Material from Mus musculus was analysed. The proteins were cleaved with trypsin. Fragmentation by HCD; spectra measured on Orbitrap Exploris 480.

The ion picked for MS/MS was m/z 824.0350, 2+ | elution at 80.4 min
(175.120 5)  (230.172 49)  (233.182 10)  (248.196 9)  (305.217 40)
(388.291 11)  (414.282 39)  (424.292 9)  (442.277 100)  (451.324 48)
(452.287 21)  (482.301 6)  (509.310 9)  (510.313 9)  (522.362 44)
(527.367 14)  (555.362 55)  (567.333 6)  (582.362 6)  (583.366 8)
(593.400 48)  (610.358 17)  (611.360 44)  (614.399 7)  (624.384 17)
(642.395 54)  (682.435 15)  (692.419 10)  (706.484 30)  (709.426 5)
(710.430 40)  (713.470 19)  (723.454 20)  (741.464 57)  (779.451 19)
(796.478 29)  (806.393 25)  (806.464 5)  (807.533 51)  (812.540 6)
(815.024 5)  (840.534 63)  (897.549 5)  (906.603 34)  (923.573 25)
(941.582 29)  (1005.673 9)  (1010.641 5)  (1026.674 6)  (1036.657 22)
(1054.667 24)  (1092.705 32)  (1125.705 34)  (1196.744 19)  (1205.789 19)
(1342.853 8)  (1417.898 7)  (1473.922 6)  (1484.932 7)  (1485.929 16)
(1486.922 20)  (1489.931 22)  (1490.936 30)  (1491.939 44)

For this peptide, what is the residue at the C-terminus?
Lysine (K).

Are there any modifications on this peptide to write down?
Yes, it has a TMTpro tag on the N-terminus and a TMTpro tag on K10.

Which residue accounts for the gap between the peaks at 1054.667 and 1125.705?
Peak-to-peak difference 71.038; matches alanine (A), residue mass 71.037.

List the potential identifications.
(+304.21)-HLSVVTLAAK(+304.21)
Confidence: very high
Could also be: none

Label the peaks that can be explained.
451.324 y1, 522.362 y2, 593.400 y3, 706.484 y4, 807.533 y5, 906.603 y6, 1005.673 y7, 1092.705 y8, 1205.789 y9, 442.277 b1, 555.362 b2, 642.395 b3, 741.464 b4, 840.534 b5, 941.582 b6, 1054.667 b7, 1125.705 b8, 1196.744 b9, 624.384 b3-H2O, 723.454 b4-H2O, 923.573 b6-H2O, 1036.657 b7-H2O, 414.282 a1, 527.367 a2, 614.399 a3, 713.470 a4, 812.540 a5, 1026.674 a7, 815.024 precursor-H2O++, 305.217 whole tag